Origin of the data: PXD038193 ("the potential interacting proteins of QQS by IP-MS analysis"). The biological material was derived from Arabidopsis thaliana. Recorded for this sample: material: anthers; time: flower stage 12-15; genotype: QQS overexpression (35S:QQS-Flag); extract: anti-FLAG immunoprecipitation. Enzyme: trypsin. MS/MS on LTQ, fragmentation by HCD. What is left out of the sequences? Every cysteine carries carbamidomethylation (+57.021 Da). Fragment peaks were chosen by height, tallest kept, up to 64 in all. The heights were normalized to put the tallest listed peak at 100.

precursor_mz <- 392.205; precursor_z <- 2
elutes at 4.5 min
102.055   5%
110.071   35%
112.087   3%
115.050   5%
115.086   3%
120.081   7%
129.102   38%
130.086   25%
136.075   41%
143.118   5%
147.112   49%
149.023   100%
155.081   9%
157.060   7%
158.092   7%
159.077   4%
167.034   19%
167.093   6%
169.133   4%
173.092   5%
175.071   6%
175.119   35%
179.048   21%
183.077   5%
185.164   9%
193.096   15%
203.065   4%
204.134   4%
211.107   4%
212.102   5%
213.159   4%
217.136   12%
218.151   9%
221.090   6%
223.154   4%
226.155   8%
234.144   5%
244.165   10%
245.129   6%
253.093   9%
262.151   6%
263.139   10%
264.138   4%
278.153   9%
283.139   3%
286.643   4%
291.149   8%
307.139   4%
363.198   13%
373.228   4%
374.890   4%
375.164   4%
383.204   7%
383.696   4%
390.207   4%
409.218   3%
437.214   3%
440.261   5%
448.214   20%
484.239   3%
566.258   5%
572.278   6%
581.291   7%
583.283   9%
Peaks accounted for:
* 147.11 = y1 +K
* 218.15 = y2 +A
* 253.09 = b2 +HD
* 437.21 = b4 +LA
* 566.26 = b5 +E
* 129.10 = y1-H2O
* 130.09 = y1-NH3
* 409.22 = a4
* 102.06 = imm E
* 110.07 = imm H
Putative IDs: {"HDLAEAK": "good"}
PTMs: none
Molecular formula: C33H54N10O12
Theoretical neutral mass: 782.3923 Da
Explained intensity: 26%
Bond coverage: 4 of 6
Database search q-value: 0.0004
Precursor neutral mass: 782.395 Da